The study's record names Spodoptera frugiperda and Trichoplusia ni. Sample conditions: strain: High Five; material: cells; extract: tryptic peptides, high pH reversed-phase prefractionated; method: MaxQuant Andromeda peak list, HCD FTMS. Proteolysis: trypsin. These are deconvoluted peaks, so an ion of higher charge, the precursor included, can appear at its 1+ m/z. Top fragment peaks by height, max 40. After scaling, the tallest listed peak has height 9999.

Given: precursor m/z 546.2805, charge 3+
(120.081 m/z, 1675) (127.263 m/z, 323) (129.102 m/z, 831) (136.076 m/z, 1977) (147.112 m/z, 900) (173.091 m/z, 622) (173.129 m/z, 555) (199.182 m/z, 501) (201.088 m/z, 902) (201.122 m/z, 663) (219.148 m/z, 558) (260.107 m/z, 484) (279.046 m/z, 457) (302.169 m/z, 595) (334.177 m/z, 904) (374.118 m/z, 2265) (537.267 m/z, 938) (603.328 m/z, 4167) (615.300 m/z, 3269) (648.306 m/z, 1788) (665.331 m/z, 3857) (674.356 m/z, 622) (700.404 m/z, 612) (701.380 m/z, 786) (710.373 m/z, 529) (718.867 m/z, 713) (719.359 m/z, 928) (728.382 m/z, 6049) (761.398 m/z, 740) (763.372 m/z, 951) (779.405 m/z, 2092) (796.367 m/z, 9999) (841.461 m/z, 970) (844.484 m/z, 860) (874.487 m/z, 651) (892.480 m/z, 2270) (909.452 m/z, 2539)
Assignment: LKDEELLMQNFEK 0.99
Formula: C72H117N17O24S
Calculated monoisotopic mass: 1635.8178 Da
Precursor mass error: +1.1 ppm
Explained intensity: 61%
Cleavages seen: 6 of 12
Measured neutral mass: 1635.820 Da
Fragment matches:
- 120.081: imm F
- 129.102: y1-H2O+
- 147.112: y1+
- 260.107: MQ internal
- 374.118: DEE internal
- 537.267: y4+
- 615.300: b5+
- 648.306: y5-NH3+
- 665.331: y5+
- 710.373: b6-H2O+
- 728.382: b6+
- 796.367: y6+
- 841.461: b7+
- 909.452: y7+